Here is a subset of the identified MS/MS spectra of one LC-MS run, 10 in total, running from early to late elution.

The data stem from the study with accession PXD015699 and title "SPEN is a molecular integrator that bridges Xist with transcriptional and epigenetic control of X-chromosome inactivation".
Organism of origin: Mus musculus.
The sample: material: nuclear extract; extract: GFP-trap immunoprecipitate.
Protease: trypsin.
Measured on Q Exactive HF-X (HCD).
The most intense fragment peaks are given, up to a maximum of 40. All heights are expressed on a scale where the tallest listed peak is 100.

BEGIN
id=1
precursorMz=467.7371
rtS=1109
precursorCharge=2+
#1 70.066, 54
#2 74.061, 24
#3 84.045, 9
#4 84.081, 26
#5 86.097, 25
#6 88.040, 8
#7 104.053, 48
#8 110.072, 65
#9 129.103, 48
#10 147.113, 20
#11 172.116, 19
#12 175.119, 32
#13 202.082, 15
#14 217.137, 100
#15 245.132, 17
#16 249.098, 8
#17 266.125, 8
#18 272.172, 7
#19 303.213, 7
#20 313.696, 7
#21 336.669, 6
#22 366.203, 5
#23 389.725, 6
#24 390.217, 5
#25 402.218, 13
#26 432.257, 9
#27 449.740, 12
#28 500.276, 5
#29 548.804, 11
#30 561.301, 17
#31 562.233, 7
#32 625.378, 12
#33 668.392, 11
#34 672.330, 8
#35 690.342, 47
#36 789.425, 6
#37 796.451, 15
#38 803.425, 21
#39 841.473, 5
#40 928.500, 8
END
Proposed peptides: {"MLEEERK": 0.99}
Molecular formula: C38H67N11O14S | Theoretical neutral mass: 933.4590 Da
Peak assignments: E-18 immonium 84.045, K-17 immonium 84.081, L/I immonium 86.097, M immonium 104.053, y1-18 129.103, y1 147.113, a2 217.137, b2 245.132, y2 303.213, y5-18^2 336.669, y6^2 402.218, y3 432.257, y4 561.301, y5-18 672.330, y5 690.342, y6 803.425

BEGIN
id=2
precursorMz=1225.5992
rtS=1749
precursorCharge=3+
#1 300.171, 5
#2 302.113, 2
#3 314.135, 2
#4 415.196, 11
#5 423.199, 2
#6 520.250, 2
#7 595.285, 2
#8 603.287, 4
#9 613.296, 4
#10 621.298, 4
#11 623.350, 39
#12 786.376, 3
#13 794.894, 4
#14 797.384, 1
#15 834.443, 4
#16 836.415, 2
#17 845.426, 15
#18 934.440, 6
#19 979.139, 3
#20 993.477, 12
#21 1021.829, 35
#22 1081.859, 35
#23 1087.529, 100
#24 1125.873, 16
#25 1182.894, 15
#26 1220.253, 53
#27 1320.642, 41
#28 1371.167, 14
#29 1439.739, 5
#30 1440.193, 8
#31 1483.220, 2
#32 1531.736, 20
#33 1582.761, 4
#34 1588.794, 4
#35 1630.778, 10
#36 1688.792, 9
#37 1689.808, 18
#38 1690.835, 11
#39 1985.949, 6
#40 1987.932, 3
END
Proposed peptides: {"IWDPTPSHTPAGAATPGRGDTPGHATPGHGGATSSARK": 0.90}
Molecular formula: C156H240N52O52 | Theoretical neutral mass: 3673.7734 Da
Peak assignments: b2 300.171, internal DPT 314.135, b3 415.196, internal TPSH 423.199, internal PTPSH 520.250, b5-18 595.285, b5 613.296, internal PTPSHT 621.298, y17-17^2 786.376, y17^2 794.894, b7 797.384, y9 834.443, y18-18^2 836.415, y18^2 845.426, b8 934.440, b20^2 993.477, y35^3 1087.529, y36^3 1125.873, y29^2 1320.642, y30^2 1371.167, y32^2 1483.220, y33^2 1531.736, b16-18 1582.761, y17 1588.794, y35^2 1630.778, b20 1985.949

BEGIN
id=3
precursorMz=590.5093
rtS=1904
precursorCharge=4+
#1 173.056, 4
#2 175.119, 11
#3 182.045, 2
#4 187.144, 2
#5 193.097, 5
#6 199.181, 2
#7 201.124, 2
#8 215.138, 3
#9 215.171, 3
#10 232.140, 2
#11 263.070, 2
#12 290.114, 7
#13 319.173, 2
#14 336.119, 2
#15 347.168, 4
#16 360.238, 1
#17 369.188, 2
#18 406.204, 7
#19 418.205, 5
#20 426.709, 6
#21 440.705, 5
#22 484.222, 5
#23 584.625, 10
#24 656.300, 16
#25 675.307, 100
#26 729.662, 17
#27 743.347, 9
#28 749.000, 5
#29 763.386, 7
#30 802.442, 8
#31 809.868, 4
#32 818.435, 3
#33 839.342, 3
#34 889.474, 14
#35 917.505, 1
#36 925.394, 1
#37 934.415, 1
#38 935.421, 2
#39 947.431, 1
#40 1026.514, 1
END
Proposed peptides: {"DGYGGSRDSYSSSRSDLYSSGR": 0.90}
Molecular formula: C95H143N31O40 | Theoretical neutral mass: 2358.0109 Da
Peak assignments: b2 173.056, y1 175.119, y2 232.140, y3 319.173, b3 336.119, y4 406.204, internal SSSR 418.205, y18^3 656.300, y19^3 675.307, y20^3 729.662, b16^2 839.342
Apparently also in the isolation window: RPDSTWHSAEVIQSR, 3+, precursor 590.30. Ions: b3 369.188, b6 743.347, y7 802.442, y8 889.474

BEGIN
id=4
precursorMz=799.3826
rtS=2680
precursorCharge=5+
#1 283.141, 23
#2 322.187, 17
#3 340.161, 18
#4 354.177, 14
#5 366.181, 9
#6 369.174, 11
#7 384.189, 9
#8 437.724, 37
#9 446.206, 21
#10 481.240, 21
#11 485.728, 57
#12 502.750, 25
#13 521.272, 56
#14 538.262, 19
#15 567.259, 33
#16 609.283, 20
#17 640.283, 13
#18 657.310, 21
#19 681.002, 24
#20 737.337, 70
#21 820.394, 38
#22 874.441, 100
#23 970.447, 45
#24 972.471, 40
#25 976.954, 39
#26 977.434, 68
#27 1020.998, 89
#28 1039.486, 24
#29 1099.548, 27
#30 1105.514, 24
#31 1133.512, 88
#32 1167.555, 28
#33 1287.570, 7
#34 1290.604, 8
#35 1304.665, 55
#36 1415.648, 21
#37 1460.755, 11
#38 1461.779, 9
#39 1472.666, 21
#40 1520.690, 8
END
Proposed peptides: {"RHEAYGQQYPGQGPPTGQPPYGGHQPGLYPQQPNYK": 0.90}
Molecular formula: C180H254N52O53 | Theoretical neutral mass: 3991.8779 Da
Peak assignments: internal PGQ 283.141, internal QPN 340.161, internal PQQ 354.177, internal PTGQ 384.189, y7^2 437.724, internal QYPG 446.206, internal PPTGQ 481.240, b8^2 485.728, y4 521.272, b9^2 567.259, b5-17 640.283, b5 657.310, y18^3 681.002, y7 874.441, b8 970.447, y17^2 972.471, b18^2 976.954, y18^2 1020.998, a9 1105.514, b9 1133.512, y11 1304.665, b12 1415.648, b13 1472.666

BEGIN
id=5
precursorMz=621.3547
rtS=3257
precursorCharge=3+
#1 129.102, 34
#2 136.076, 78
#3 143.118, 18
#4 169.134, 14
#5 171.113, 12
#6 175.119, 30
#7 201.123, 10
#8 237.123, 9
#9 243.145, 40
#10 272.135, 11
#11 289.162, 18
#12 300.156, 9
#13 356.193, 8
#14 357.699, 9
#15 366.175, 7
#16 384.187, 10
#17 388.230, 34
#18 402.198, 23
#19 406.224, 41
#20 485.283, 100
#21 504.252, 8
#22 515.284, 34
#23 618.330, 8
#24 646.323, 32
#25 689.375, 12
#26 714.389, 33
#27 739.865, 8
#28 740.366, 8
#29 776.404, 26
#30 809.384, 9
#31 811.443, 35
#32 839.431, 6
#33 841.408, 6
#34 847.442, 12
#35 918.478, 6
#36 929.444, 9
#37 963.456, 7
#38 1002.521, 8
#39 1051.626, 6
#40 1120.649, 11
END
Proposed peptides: {"GLEINSKPVLPPINSQR": 0.90}
Molecular formula: C82H140N24O25 | Theoretical neutral mass: 1861.0421 Da
Peak assignments: a2 143.118, b2 171.113, y1 175.119, b3 300.156, y6^2 357.699, y7^2 406.224, y4 504.252, y6 714.389, y7 811.443, y10 1120.649

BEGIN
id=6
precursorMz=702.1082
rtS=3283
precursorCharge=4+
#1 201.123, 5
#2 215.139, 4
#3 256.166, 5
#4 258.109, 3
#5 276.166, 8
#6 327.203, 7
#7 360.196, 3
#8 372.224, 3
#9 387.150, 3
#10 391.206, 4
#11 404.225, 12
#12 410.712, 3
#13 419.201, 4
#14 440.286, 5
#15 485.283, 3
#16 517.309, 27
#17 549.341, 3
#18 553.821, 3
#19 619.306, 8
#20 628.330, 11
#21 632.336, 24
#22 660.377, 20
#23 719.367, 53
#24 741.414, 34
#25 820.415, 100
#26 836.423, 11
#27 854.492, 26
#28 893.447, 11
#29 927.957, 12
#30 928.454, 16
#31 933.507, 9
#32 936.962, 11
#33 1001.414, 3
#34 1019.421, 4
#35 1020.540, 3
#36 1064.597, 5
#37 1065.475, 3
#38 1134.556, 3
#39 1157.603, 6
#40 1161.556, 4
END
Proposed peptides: {"KLQEEIISSEKQEENSLTSDLQTR": 0.99}
Molecular formula: C116H197N33O47 | Theoretical neutral mass: 2804.4040 Da
Peak assignments: internal IS 201.123, internal LT 215.139, internal QE 258.109, y2 276.166, internal QEE 387.150, y3 404.225, y7^2 410.712, y4 517.309, b5 628.330, y5 632.336, y6 719.367, b6 741.414, y7 820.415, b14^2 836.423, b7 854.492, b15^2 893.447, b16-18^2 927.957, b16-17^2 928.454, y8 933.507, b16^2 936.962, y9 1020.540, b10 1157.603

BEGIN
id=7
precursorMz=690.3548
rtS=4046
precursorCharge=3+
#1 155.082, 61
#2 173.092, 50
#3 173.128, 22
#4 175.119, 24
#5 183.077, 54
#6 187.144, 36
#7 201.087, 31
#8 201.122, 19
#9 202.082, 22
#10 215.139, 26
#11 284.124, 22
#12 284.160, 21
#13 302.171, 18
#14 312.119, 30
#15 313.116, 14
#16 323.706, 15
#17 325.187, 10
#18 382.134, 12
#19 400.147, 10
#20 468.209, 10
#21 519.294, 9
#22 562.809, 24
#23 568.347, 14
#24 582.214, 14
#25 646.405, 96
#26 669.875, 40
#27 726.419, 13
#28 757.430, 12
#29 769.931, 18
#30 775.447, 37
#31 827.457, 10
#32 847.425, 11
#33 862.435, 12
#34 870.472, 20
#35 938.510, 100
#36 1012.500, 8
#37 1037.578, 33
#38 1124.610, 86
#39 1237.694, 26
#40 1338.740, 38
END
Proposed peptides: {"EAESNSITLSVYEPFKVR": 0.99}
Molecular formula: C92H145N23O31 | Theoretical neutral mass: 2068.0477 Da
Peak assignments: a2 173.092, internal SI-28 173.128, y1 175.119, b2-18 183.077, internal IT-28 187.144, b2 201.087, internal SI 201.122, internal SN 202.082, internal IT 215.139, internal SIT-18 284.160, internal SIT 302.171, b3-18 312.119, y5^2 323.706, y8^2 519.294, y9^2 562.809, y5 646.405, y11^2 669.875, y12^2 726.419, y6-18 757.430, y13^2 769.931, y6 775.447, y15^2 870.472, y7 938.510, y8 1037.578, y9 1124.610, y10 1237.694, y11 1338.740

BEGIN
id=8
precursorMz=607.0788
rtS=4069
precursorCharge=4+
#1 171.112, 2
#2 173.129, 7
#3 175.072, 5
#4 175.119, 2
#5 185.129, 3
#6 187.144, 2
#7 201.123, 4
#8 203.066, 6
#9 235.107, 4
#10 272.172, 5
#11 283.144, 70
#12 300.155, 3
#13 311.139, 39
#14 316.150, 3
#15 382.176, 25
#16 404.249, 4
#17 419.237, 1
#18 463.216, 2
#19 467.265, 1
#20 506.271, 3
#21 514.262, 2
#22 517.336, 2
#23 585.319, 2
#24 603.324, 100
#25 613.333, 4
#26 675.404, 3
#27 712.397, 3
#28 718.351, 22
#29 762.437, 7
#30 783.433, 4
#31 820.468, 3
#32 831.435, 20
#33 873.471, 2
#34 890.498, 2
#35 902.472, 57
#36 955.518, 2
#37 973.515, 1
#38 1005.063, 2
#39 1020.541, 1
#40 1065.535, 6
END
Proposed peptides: {"SDLTVDAVKLHNELQSGTLSLGK": 0.90}
Molecular formula: C104H177N29O37 | Theoretical neutral mass: 2424.2860 Da
Peak assignments: a2 175.072, b2 203.066, b3 316.150, y4 404.249, y5 517.336, y22^4 585.319, y7 675.404, y8 762.437, y9-17 873.471, y9 890.498, y18^2 955.518, y19^2 1005.063
Apparently also in the isolation window: FYALDPSFPR, 2+, precursor 606.81. Ions: y1 175.119, y2 272.172, b2 311.139, b3 382.176, y3 419.237, y4 506.271, y5 603.324, y6 718.351, y7 831.435, y8 902.472, y9 1065.535

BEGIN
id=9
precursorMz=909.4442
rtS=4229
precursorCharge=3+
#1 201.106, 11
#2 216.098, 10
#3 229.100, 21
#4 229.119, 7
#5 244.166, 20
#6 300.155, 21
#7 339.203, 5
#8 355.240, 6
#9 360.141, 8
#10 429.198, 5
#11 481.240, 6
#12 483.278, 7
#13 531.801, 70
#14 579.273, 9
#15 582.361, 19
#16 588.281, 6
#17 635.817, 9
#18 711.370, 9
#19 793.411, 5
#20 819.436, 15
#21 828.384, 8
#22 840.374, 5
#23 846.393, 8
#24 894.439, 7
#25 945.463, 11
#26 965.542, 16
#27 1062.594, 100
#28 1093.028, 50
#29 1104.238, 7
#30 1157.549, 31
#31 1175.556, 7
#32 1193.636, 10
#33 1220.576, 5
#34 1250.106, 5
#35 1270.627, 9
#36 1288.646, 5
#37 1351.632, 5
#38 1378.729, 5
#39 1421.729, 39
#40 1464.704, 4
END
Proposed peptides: {"LDAIEPYHSDRSNPYFEYLQIR": 0.90}
Molecular formula: C124H180N32O38 | Theoretical neutral mass: 2725.3136 Da
Peak assignments: b2 229.119, b3 300.155, y12^2 793.411, y14^2 894.439, y17^2 1093.028, y18^2 1157.549

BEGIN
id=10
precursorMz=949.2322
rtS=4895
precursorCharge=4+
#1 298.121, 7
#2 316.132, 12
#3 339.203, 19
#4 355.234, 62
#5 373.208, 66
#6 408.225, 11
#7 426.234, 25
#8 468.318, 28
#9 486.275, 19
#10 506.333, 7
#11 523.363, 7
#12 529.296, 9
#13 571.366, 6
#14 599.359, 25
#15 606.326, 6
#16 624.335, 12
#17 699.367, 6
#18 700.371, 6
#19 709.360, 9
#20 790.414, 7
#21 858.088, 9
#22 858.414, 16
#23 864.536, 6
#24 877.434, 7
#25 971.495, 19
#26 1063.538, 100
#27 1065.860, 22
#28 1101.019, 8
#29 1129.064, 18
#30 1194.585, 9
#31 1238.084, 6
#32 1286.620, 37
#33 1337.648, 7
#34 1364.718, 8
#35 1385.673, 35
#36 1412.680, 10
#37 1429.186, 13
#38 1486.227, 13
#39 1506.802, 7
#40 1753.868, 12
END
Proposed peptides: {"ILQLMPQLSPTPSMMPSPNSHAAGFKGFGLEGVPEK": 0.90}
Molecular formula: C170H269N43O49S3 | Theoretical neutral mass: 3792.9041 Da
Peak assignments: internal PSM-18 298.121, internal PSM 316.132, internal PQL 339.203, b3 355.234, y3 373.208, internal PQLS 426.234, b4 468.318, internal LQLM 486.275, y5 529.296, a5 571.366, b5 599.359, internal PQLSPT 624.335, y21^3 709.360, y25^3 858.088, y19^2 971.495, y21^2 1063.538, y31^3 1065.860, y22^2 1129.064, y23^2 1194.585, y24^2 1238.084, y25^2 1286.620, y13 1364.718, y27^2 1385.673, y28^2 1429.186, y15 1506.802